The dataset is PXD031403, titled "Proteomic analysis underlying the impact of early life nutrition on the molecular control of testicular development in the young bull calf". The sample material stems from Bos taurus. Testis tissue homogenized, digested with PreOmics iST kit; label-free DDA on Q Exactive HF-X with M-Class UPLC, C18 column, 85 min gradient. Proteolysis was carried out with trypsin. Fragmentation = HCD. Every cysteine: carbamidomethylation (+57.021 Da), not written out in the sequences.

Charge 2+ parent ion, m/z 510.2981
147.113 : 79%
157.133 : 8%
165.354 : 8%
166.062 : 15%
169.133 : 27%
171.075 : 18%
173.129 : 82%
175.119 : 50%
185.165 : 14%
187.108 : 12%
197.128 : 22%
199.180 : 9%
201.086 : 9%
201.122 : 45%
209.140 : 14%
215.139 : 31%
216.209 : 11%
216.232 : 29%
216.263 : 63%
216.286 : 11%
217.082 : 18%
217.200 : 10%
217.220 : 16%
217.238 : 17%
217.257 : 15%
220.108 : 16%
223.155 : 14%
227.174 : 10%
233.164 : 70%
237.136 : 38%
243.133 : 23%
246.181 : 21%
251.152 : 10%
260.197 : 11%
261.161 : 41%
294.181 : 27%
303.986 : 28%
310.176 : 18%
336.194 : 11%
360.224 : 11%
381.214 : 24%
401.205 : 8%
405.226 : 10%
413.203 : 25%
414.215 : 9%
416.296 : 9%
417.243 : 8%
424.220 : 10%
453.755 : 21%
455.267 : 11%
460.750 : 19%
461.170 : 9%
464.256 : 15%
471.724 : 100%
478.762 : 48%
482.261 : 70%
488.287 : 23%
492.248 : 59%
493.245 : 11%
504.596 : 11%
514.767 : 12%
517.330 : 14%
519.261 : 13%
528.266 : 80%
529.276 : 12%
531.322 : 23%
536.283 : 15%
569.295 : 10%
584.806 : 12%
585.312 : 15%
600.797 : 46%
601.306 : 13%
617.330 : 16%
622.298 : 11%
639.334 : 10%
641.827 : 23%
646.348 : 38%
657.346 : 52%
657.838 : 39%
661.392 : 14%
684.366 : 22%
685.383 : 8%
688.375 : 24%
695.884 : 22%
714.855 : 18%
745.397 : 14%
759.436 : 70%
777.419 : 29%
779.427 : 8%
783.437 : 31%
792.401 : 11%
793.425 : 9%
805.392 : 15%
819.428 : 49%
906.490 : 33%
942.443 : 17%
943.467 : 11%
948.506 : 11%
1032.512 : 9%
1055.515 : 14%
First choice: LFLDDRLK (high)
Modified residues: none
Formula: C47H78N12O13
Calculated mass: 1018.5811 Da
Precursor error: +0.5 ppm
Intensity explained: 17%
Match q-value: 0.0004
From protein: Nesprin-2 (SYNE2, F1MF78)
Residues: 2917-2924
Organism: Bos taurus
Measured neutral mass: 1018.582 Da
Residues whose order the peaks leave open: none
Fragment ions: {"147.113": "y1", "260.197": "y2", "416.296": "y3", "531.322": "y4", "646.348": "y5", "759.436": "y6", "906.490": "y7", "453.755": "y7^2+", "261.161": "b2", "233.164": "a2"}